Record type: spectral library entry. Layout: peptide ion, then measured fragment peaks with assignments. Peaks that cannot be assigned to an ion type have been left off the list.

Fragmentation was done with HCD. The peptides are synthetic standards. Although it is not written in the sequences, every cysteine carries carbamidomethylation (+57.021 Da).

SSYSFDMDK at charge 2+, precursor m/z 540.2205
[120.081,4%] (immonium F), [129.102,5%] (y(1)-18)
[130.086,3%] (y(1)-17), [136.076,100%] (immonium Y)
[147.076,41%] (a(2)), [147.113,9%] (y(1))
[157.061,2%] (b(2)-18), [175.071,29%] (b(2))
[207.113,3%] (internal SF-28), [223.107,24%] (internal SY-28)
[233.091,2%] (internal SY-18), [235.107,3%] (internal SF)
[244.130,2%] (y(2)-18), [251.102,12%] (internal SY)
[262.139,16%] (y(2)), [263.102,3%] (internal FD)
[320.124,15%] (b(3)-18), [338.136,3%] (b(3))
[350.134,12%] (internal SFD), [362.101,3%] (internal DMD)
[393.180,21%] (y(3)), [453.188,5%] (y(7)(2+))
[487.696,3%] (y(8)-18(2+)), [508.206,20%] (y(4))
[513.198,6%] (internal YSFD), [655.275,37%] (y(5))
[724.298,4%] (y(6)-18), [742.307,97%] (y(6))
[887.362,5%] (y(7)-18), [905.370,58%] (y(7))
[974.390,3%] (y(8)-18), [992.403,8%] (y(8))
Confidence in the match: 99%

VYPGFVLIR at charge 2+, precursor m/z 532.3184
[136.076,7%] (immonium Y), [155.081,2%] (internal PG)
[235.144,23%] (a(2)), [263.139,8%] (b(2))
[302.149,2%] (internal PGF), [401.252,100%] (y(7)(2+))
[482.784,4%] (y(8)(2+)), [500.355,3%] (y(4))
[647.424,3%] (y(5)), [704.445,7%] (y(6))
[801.497,39%] (y(7))
Confidence in the match: 99%

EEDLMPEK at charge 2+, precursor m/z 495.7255
[102.055,4%] (a(1)), [129.102,5%] (y(1)-18)
[130.086,5%] (y(1)-17), [147.113,14%] (y(1))
[199.108,5%] (internal PE-28), [201.124,7%] (internal DL-28)
[227.102,15%] (internal PE), [229.120,3%] (internal DL)
[231.097,11%] (a(2)), [241.082,18%] (b(2)-18)
[258.144,6%] (y(2)-18), [259.094,3%] (b(2))
[276.155,9%] (y(2)), [355.199,4%] (y(3)-18)
[356.108,21%] (b(3)-18), [358.142,3%] (internal MPE)
[373.208,100%] (y(3)), [374.118,2%] (b(3))
[469.193,12%] (b(4)-18), [486.239,4%] (y(4)-18)
[504.248,36%] (y(4)), [617.331,8%] (y(5))
[732.359,22%] (y(6)), [843.394,2%] (y(7)-18)
[861.401,2%] (y(7))
Confidence in the match: 99%